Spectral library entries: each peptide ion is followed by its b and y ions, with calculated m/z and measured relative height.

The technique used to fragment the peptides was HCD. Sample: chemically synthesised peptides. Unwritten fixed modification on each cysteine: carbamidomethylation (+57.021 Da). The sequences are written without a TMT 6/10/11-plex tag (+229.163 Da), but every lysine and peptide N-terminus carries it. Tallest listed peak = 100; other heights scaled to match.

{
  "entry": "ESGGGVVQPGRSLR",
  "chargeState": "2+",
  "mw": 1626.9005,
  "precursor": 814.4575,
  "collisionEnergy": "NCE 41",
  "msms": [[175.119,71,"y1"],[288.203,12,"y2"],[359.213,88,"b1"],[375.235,28,"y3"],[446.245,33,"b2"],[503.266,15,"b3"],[531.336,6,"y4"],[560.288,14,"b4"],[617.309,52,"b5"],[627.344,21,"b11++"],[635.355,43,"y13++"],[670.860,12,"b12++"],[685.410,14,"y6"],[716.378,100,"b6"],[727.402,12,"b13++"],[813.469,6,"y7"],[815.446,80,"b7"],[912.537,9,"y8"],[943.505,65,"b8"],[1253.680,7,"b11"],[1269.702,6,"y13"]]
}

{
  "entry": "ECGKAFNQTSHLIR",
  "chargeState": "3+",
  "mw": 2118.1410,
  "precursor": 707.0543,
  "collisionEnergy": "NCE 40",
  "msms": [[175.119,100,"y1"],[288.203,12,"y2"],[359.213,30,"b1"],[401.287,8,"y3"],[467.265,13,"b4++"],[502.784,21,"b5++"],[519.243,11,"b2"],[538.346,12,"y4"],[576.318,15,"b6++"],[625.378,11,"y5"],[633.339,27,"b7++"],[697.369,28,"b8++"],[726.426,15,"y6"],[747.892,24,"b9++"],[791.408,46,"b10++"],[800.960,8,"y12++"],[854.484,12,"y7"],[859.938,8,"b11++"],[880.975,7,"y13++"],[968.527,17,"y8"],[973.022,15,"b13++"],[1115.596,15,"y9"],[1186.633,12,"y10"]]
}

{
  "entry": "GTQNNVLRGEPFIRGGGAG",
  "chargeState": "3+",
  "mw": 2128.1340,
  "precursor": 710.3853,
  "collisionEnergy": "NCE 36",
  "msms": [[147.076,14,"y2"],[204.098,5,"y3"],[261.119,2,"y4"],[287.192,12,"b1"],[318.141,5,"y5"],[388.239,18,"b2"],[416.227,11,"y9++"],[474.242,10,"y6"],[516.298,25,"b3"],[556.822,27,"b8++"],[585.333,7,"b9++"],[587.326,14,"y7"],[630.341,30,"b4"],[643.852,6,"y13++"],[649.854,93,"b10++"],[693.386,5,"y14++"],[698.381,15,"b11++"],[734.394,7,"y8"],[744.384,57,"b5"],[750.408,7,"y15++"],[771.915,68,"b12++"],[807.429,6,"y16++"],[828.457,23,"b13++"],[831.447,100,"y9"],[843.452,25,"b6"],[871.458,8,"y17++"],[921.982,8,"y18++"],[935.018,2,"b15++"],[956.536,10,"b7"],[960.490,9,"y10"],[1017.511,43,"y11"],[1298.701,2,"b10"]]
}

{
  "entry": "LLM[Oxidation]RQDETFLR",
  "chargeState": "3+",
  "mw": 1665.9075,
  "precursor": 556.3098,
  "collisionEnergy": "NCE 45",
  "msms": [[175.119,100,"y1"],[288.203,13,"y2"],[343.254,60,"b1"],[435.271,16,"y3"],[456.338,51,"b2"],[501.784,5,"b6++"],[532.778,7,"y8++"],[536.319,36,"y4"],[665.362,44,"y5"],[780.389,19,"y6"],[908.447,15,"y7"],[1131.603,6,"b7"]]
}

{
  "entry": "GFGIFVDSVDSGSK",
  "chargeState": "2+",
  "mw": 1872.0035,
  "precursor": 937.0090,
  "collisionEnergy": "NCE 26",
  "msms": [[604.366,40,"b4"],[607.361,100,"y4"],[850.502,20,"b6"],[908.489,60,"y7"],[965.529,60,"b7"],[1266.657,40,"b10"]]
}

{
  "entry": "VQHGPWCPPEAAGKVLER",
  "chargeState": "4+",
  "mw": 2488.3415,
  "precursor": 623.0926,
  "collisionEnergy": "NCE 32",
  "msms": [[175.119,6,"y1"],[297.682,5,"b3++"],[326.192,15,"b4++"],[329.239,2,"b1"],[374.719,6,"b5++"],[433.592,4,"y10+++"],[457.297,9,"b2"],[465.943,26,"y11+++"],[467.758,11,"b6++"],[501.319,1,"y7++"],[519.287,2,"y12+++"],[536.837,6,"y8++"],[547.774,27,"b7++"],[594.356,19,"b3"],[596.300,1,"b8++"],[601.359,4,"y9++"],[613.664,8,"y14+++"],[632.672,5,"y15+++"],[649.885,32,"y10++"],[651.378,16,"b4"],[698.411,100,"y11++"],[778.427,23,"y12++"],[871.466,4,"y13++"],[919.993,3,"y14++"],[934.510,2,"b6"],[948.504,1,"y15++"],[1094.540,2,"b7"]]
}

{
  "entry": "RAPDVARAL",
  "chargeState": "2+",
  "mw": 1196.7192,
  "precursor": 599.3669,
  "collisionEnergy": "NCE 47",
  "msms": [[132.102,13,"y1"],[203.139,10,"y2"],[335.198,100,"b4++"],[359.240,7,"y3"],[384.732,11,"b5++"],[386.271,36,"b1"],[420.250,8,"b6++"],[430.277,6,"y4"],[457.308,7,"b2"],[498.301,6,"b7++"],[529.346,65,"y5"],[554.361,3,"b3"],[644.373,4,"y6"],[669.388,53,"b4"],[741.425,17,"y7"],[768.457,9,"b5"],[812.462,19,"y8"],[839.494,16,"b6"]]
}

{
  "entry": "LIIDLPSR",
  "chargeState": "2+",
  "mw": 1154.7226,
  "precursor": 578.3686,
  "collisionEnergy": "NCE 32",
  "msms": [[175.119,10,"y1"],[343.254,14,"b1"],[359.204,5,"y3"],[456.338,10,"b2"],[472.288,100,"y4"],[587.315,3,"y5"],[684.449,93,"b4"],[700.399,6,"y6"],[797.533,16,"b5"],[813.483,12,"y7"],[981.618,4,"b7"]]
}

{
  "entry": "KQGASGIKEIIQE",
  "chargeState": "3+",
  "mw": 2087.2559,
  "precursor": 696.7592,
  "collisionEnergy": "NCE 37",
  "msms": [[148.060,12,"y1"],[276.119,21,"y2"],[294.218,18,"b1++"],[358.247,18,"b2++"],[386.758,27,"b3++"],[389.203,3,"y3"],[422.276,30,"b4++"],[465.792,18,"b5++"],[494.303,36,"b6++"],[494.797,15,"y6++"],[550.845,24,"b7++"],[551.339,12,"y7++"],[587.428,18,"b1"],[729.474,27,"b8++"],[793.995,100,"b9++"],[843.545,12,"b4"],[850.537,39,"b10++"],[907.079,15,"b11++"],[930.577,9,"b5"],[987.599,15,"b6"],[988.588,12,"y6"],[1100.683,15,"b7"],[1101.672,9,"y7"],[1158.693,3,"y8"],[1245.725,3,"y9"]]
}

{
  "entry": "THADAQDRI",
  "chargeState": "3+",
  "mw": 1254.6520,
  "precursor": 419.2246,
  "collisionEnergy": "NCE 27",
  "msms": [[234.642,81,"b2++"],[270.161,32,"b3++"],[288.203,12,"y2"],[327.674,100,"b4++"],[331.218,7,"b1"],[363.193,21,"b5++"],[394.698,9,"y7++"],[403.230,18,"y3"],[427.222,5,"b6++"],[468.277,67,"b2"],[484.735,9,"b7++"],[531.289,28,"y4"],[602.326,48,"y5"],[717.353,58,"y6"],[788.390,20,"y7"]]
}

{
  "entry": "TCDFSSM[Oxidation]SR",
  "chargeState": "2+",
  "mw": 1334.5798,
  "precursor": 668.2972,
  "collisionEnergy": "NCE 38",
  "msms": [[175.119,35,"y1"],[262.151,16,"y2"],[331.218,19,"b1"],[491.249,8,"b2"],[606.275,100,"b3"],[730.319,14,"y6"],[753.344,19,"b4"],[840.376,20,"b5"],[927.408,21,"b6"],[1005.376,3,"y8"],[1074.443,3,"b7"]]
}